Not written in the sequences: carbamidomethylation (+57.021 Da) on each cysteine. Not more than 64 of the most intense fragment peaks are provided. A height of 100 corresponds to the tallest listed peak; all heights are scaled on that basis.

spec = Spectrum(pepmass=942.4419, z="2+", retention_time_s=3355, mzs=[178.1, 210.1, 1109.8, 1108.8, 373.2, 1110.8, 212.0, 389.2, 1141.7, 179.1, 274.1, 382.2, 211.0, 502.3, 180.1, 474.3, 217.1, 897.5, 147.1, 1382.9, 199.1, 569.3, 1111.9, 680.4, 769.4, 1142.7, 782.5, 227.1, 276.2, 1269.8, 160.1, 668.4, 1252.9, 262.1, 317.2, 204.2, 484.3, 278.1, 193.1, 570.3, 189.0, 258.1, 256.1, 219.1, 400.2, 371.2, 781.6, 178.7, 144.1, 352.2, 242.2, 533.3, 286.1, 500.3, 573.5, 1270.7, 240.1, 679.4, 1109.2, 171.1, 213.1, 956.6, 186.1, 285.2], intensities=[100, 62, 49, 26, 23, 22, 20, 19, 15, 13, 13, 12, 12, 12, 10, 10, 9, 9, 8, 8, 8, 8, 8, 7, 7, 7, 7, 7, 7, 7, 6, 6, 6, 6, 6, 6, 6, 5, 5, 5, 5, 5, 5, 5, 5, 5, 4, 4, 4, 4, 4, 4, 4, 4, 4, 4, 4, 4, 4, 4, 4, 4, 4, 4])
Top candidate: DTGDLLQGQMHDVTPEK
Confidence: firm, 99%
PTMs: none
Molecular formula: C78H126N22O30S
Theoretical neutral mass: 1882.8731 Da
Mass error: -2.0 ppm
Matched intensity: 25%
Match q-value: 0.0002
Neutral mass: 1882.869 Da
Order not fixed by the main ion series: D1-T2, L6-Q7, G8-Q9, M10-D12
Marked peaks: y1+ (147.1), y2+ (276.2), y3+ (373.2), y4+ (474.3), y5+ (573.5), y8+ (956.6), y10+ (1141.7), y12+ (1382.9), b2+ (217.1), b3+ (274.1), b4+ (389.2), b5+ (502.3), y2-H2O+ (258.1), b2-H2O+ (199.1), b3-H2O+ (256.1), b4-H2O+ (371.2), b5-H2O+ (484.3), a2+ (189.0), y10+ 13C (1142.7)

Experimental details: Proteins were cut into peptides with trypsin. Ion dissociation was performed by HCD. Fragment m/z values are accurate only to about 0.5.